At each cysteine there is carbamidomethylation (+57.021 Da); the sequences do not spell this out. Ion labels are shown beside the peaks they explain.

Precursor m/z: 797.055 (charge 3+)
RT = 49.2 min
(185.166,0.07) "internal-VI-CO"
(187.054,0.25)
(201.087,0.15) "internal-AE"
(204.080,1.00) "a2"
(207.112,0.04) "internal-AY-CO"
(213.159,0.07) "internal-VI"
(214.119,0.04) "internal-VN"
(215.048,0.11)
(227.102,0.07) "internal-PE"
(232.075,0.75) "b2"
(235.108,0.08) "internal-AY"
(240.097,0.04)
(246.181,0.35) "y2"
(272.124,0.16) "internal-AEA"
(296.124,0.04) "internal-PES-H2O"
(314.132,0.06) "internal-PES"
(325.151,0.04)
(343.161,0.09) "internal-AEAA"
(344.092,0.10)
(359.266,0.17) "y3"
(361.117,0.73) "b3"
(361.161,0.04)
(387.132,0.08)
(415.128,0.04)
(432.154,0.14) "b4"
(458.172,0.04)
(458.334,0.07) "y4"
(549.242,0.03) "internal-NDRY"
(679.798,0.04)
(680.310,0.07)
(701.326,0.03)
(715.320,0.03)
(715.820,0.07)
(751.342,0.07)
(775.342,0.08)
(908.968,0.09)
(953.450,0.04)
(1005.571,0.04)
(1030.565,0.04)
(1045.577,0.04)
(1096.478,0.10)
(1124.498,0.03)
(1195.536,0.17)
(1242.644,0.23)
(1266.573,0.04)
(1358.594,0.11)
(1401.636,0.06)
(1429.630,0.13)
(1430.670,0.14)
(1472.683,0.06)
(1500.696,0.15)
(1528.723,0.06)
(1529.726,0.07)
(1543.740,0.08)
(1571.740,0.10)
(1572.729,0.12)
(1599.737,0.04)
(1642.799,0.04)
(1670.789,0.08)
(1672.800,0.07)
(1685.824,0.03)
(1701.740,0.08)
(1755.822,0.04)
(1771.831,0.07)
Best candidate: CAEAAAYVNDRYPESYAVIVK
Estimated probability: 90%
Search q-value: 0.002; Protein: Cyclophilin type peptidyl-prolyl cis-trans isomerase (LMXM_01_0220, E9AJA8); Order not shown by the fragments: C1-A2, A5-A17, V20-K21

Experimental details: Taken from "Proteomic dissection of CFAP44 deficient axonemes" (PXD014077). Sample organism: Leishmania mexicana MHOM/GT/2001/U1103. The sample: strain: MHOM/GT/2001/U1103 Cas9 T7; material: flagellar skeletons (axonemes) of promastigotes; genotype: parental (Cas9 T7); extract: detergent- and salt-insoluble flagellar skeleton fraction. Proteins were proteolysed with trypsin. Peptides were fragmented with HCD and the spectra were recorded on Q Exactive.